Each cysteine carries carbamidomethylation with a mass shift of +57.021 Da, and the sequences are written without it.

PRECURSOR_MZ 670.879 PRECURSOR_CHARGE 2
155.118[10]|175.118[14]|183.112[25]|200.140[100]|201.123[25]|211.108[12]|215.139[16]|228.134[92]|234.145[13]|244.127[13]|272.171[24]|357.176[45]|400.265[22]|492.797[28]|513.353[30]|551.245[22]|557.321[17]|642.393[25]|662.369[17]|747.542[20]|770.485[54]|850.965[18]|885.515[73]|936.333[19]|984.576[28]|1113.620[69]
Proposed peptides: {"NLEVDKEIKPR": "99%"}
Mods: none
Molecular formula: C58H101N17O19
Calculated mass: 1339.7460 Da
Intensity explained: 80%
Cleavages seen: 9 of 10
Residues the ladder does not order: N1-L2
Assigned peaks: 200.14 -> a(2), 228.13 -> b(2), 885.52 -> y(7), 1113.62 -> y(9), 770.49 -> y(6), 357.18 -> b(3), 513.35 -> y(4), 492.80 -> y(8)++, 984.58 -> y(8), 642.39 -> y(5), 272.17 -> y(2), 400.27 -> y(3), 662.37 -> prec-NH3++, 557.32 -> y(9)++, 175.12 -> y(1), 244.13 -> internal-DK, 211.11 -> b(2)-NH3

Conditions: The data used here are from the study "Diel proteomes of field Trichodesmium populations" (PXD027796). Experimental condition: organism: Trichodesmium; material: colonies of mixed morphology; setting: open ocean surface, subtropical Atlantic; extract: SDS protein extract, tryptic digest. Digestion of the proteins employed trypsin. Which instrument? Q Exactive HF.